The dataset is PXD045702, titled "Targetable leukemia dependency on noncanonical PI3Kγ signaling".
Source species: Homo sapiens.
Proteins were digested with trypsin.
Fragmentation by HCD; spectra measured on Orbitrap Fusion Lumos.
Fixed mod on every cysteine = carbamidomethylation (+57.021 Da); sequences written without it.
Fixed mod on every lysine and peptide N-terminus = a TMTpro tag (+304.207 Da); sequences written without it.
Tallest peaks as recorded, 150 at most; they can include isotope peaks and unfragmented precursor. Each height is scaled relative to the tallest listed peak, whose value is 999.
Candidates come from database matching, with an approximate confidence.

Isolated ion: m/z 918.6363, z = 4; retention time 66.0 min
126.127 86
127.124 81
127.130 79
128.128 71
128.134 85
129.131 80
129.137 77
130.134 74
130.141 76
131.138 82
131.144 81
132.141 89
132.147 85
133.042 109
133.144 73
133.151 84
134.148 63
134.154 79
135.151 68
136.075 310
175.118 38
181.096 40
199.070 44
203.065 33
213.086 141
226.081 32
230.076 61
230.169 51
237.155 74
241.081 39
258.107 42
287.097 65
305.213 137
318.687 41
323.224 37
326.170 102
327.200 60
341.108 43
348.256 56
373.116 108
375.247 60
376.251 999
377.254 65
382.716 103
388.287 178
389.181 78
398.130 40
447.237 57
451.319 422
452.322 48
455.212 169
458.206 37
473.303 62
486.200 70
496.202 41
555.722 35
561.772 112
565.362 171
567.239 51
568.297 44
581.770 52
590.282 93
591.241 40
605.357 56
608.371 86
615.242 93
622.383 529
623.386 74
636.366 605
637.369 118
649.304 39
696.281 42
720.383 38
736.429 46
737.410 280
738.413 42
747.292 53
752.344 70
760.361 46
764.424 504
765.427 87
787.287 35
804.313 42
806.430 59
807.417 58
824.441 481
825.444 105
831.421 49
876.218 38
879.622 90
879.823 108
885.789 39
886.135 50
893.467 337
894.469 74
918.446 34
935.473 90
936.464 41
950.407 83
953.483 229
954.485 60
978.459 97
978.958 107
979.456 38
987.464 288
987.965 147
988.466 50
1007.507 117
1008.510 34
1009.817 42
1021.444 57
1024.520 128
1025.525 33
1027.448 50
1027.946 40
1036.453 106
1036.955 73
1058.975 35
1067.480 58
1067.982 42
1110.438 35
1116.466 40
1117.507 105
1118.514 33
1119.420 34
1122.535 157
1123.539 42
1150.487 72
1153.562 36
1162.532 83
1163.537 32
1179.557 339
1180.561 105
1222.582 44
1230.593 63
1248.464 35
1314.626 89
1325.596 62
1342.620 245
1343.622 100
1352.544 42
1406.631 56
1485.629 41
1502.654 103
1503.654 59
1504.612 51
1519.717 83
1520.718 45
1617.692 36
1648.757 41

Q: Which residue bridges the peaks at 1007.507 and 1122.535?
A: The gap amounts to 115.028; the matching residue is aspartate (D) at residue mass 115.027.

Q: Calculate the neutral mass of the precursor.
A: M = (m/z − 1.00728) × 4 = 3670.516 Da.

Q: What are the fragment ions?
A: [(451.319, "y1"), (565.362, "y2"), (622.383, "y3"), (737.410, "y4"), (824.441, "y5"), (953.483, "y6"), (1024.520, "y7"), (1153.562, "y8"), (376.251, "b1"), (473.303, "b2"), (636.366, "b3"), (764.424, "b4"), (893.467, "b5"), (1007.507, "b6"), (1122.535, "b7"), (1179.557, "b8"), (1342.620, "b9"), (1502.654, "b10"), (605.357, "y3-NH3"), (720.383, "y4-NH3"), (806.430, "y5-H2O"), (807.417, "y5-NH3"), (935.473, "y6-H2O"), (936.464, "y6-NH3"), (1222.582, "y9-H3PO4"), (1504.612, "y11-H3PO4"), (1617.692, "y12-H3PO4"), (1036.453, "y16-H3PO4++"), (1116.466, "y17-H3PO4++"), (1162.532, "b8-NH3"), (1325.596, "b9-NH3"), (1485.629, "b10-NH3"), (348.256, "a1"), (608.371, "a3"), (736.429, "a4"), (1314.626, "a9"), (203.065, "int. SD"), (213.086, "int. PD"), (230.076, "int. ND"), (258.107, "int. QE"), (287.097, "int. NDG"), (326.170, "int. PDL"), (373.116, "int. CPD"), (389.181, "int. PYQ"), (455.212, "int. PDLE"), (486.200, "int. CPDL"), (568.297, "int. PDLEL"), (747.292, "int. PYQEND"), (133.042, "immonium C(cam)"), (136.075, "immonium Y"), (305.213, "whole tag"), (126.127, "tag reporter"), (127.124, "tag reporter"), (127.130, "tag reporter"), (128.128, "tag reporter"), (128.134, "tag reporter"), (129.131, "tag reporter"), (129.137, "tag reporter"), (130.134, "tag reporter"), (130.141, "tag reporter"), (131.138, "tag reporter"), (131.144, "tag reporter"), (132.141, "tag reporter"), (132.147, "tag reporter"), (133.144, "tag reporter"), (133.151, "tag reporter"), (134.148, "tag reporter"), (134.154, "tag reporter"), (135.151, "tag reporter"), (377.254, "b1 iso1"), (452.322, "y1 iso1"), (623.386, "y3 iso1"), (637.369, "b3 iso1"), (738.413, "y4 iso1"), (765.427, "b4 iso1"), (825.444, "y5 iso1"), (894.469, "b5 iso1"), (954.485, "y6 iso1"), (1008.510, "b6 iso1"), (1025.525, "y7 iso1"), (1036.955, "y16-H3PO4++ iso1"), (1123.539, "b7 iso1"), (1163.537, "b8-NH3 iso1"), (1180.561, "b8 iso1"), (1343.622, "b9 iso1"), (1503.654, "b10 iso1")]

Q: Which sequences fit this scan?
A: APYQENDGYCPDLELS(+79.97)DS(+79.97)EAESDGNK
Posterior probability: 99%

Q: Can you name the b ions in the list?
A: b1, b2, b3, b4, b5, b6, b7, b8, b9 and b10.

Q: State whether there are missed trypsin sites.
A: It has none.